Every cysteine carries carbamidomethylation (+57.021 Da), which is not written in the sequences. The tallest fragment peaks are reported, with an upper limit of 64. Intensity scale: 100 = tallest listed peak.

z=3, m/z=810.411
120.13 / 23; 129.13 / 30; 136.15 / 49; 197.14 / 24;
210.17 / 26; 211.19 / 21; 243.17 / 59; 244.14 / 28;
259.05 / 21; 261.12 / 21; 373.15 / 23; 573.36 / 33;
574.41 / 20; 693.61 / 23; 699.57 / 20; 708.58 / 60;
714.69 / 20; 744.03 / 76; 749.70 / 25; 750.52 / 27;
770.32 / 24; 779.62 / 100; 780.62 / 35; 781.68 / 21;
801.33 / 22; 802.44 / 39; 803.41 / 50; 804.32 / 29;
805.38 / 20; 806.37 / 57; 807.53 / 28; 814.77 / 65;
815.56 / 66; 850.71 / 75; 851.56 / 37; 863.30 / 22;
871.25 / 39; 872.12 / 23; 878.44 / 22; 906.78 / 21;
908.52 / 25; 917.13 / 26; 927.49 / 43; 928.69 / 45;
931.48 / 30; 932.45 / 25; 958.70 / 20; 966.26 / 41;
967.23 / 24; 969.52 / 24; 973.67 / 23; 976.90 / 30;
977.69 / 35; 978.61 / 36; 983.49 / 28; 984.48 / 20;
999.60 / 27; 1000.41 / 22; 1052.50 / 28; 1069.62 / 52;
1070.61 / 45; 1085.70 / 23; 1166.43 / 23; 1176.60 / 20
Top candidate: SLTEEM[Oxidation]ALREPAAAAAALLGGEEI [90%]
Modified residues: oxidation on M6
Chemical formula: C103H173N27O38S
Protein: Dickkopf-related protein 3 (DKK3, Q9UBP4)
Organism: Homo sapiens
Precursor neutral mass: 2428.211 Da
Residues the ladder does not order: S1-E10, P11-A13, L19-E22, E23-I24
Peak identities: 261.12 is y2 | 801.33 is y8 | 1176.60 is b10 | 708.58 is b13^2 | 744.03 is b14^2 | 779.62 is b15^2 | 814.77 is b16^2 | 850.71 is b17^2 | 906.78 is b18^2 | 699.57 is b13-H2O^2 | 770.32 is y16^2 or b15-H2O^2

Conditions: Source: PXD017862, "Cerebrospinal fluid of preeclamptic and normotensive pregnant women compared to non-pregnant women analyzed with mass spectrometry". Derived from Homo sapiens. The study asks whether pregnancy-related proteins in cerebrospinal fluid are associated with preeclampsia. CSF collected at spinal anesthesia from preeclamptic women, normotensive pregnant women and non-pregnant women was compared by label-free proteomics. Protein cleavage by trypsin. Instrument for these spectra: Orbitrap Fusion Lumos. Fragment masses are of low resolution, good to about 0.5 m/z.